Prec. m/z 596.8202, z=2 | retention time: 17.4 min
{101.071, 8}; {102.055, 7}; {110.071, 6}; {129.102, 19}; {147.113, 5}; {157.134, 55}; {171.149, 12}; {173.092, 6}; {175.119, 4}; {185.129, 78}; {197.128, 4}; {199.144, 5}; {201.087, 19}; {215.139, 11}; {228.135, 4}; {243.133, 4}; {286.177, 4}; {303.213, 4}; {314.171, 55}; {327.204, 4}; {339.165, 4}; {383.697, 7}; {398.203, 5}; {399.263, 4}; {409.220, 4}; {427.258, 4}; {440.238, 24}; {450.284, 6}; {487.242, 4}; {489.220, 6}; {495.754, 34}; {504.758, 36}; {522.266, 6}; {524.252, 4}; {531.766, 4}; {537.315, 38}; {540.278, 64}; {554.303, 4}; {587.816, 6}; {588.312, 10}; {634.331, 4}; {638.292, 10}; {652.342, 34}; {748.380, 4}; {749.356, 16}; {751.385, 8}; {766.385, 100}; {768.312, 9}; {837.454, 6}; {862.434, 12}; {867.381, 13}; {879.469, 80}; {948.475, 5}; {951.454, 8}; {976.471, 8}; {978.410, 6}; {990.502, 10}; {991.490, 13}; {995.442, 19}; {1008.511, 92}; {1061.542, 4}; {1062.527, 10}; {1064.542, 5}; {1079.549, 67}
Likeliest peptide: IAELNDSFRK
How sure: secure, 99%
Chemical formula: C52H85N15O17 | Cleavages seen: 9 of 9 | Order not shown by the fragments: none
Assignments: [(102.055, "E immonium"), (129.102, "y1-H2O"), (147.113, "y1"), (157.134, "a2"), (173.092, "int. AE-CO"), (185.129, "b2"), (201.087, "int. AE"), (215.139, "int. EL-CO"), (228.135, "int. LN"), (243.133, "int. EL"), (286.177, "a3"), (303.213, "y2"), (314.171, "b3"), (383.697, "y6++"), (399.263, "a4"), (427.258, "b4"), (440.238, "y7++"), (450.284, "y3"), (495.754, "y8-H2O++"), (504.758, "y8++"), (531.766, "y9-NH3++"), (537.315, "y4"), (540.278, "y9++"), (587.816, "prec-H2O++"), (588.312, "prec-NH3++"), (634.331, "y5-H2O"), (652.342, "y5"), (748.380, "y6-H2O"), (749.356, "y6-NH3"), (766.385, "y6"), (862.434, "y7-NH3"), (879.469, "y7"), (990.502, "y8-H2O"), (991.490, "y8-NH3"), (1008.511, "y8"), (1061.542, "y9-H2O"), (1062.527, "y9-NH3"), (1079.549, "y9")]

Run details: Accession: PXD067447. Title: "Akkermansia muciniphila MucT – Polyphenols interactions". The specimen is from Akkermansia muciniphila ATCC BAA-835. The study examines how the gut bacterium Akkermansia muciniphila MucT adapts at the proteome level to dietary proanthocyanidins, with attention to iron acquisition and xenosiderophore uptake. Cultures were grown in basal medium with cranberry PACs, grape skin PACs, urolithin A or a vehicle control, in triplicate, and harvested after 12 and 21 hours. Recorded for this sample: strain: MucT (ATCC BAA-835); material: cells; medium: basal medium; treatment: vehicle control; time: 12 h. Cleaved with trypsin. The spectra come from Orbitrap Exploris 480, and fragmentation was by HCD.